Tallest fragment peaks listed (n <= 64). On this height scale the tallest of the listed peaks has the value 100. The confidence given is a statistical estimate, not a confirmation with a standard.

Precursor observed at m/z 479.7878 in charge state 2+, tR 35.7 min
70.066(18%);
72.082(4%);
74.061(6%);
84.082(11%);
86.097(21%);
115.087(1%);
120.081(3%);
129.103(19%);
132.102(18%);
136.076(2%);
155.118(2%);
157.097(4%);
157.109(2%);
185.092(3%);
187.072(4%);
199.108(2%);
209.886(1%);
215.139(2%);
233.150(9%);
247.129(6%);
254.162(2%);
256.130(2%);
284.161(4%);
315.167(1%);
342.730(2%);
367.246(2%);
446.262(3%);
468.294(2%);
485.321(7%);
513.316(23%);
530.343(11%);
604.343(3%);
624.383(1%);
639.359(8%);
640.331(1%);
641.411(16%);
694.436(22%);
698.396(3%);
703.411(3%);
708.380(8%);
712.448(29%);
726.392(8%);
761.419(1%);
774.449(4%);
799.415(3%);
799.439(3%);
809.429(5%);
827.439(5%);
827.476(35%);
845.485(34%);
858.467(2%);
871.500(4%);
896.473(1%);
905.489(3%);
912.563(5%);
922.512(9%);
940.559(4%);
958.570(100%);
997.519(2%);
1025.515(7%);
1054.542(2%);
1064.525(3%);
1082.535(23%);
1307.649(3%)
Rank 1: RVSAVKADL
Posterior probability: 99%
Mods: none
Molecular formula: C41H75N13O13
Matched intensity: 53%
Backbone bonds with an ion: 4 of 8
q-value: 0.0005
Neutral mass: 957.561 Da
Peaks accounted for:
132.10  y1
247.13  y2
446.26  y4
513.32  b5
641.41  b6
712.45  b7
827.48  b8
624.38  b6-17
694.44  b7-18
485.32  a5
958.57  precursor
315.17  int(KAD)
72.08  immonium V
84.08  immonium K-17
86.10  immonium L/I
Likely also present: SPAVSRTQL (2+), giving b2 185.09, b3 256.13, y5 604.34, y6 703.41, y7 774.45, b8 827.44, y8 871.50

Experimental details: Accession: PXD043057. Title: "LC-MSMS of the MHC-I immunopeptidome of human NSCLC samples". Organism: Homo sapiens. Sample conditions: material: lung tumor tissue; clinical group: non-small cell lung carcinoma; extract: MHC class I immunoprecipitation (W6/32), eluted peptides. No protease was added before measurement. Run on orbitrap.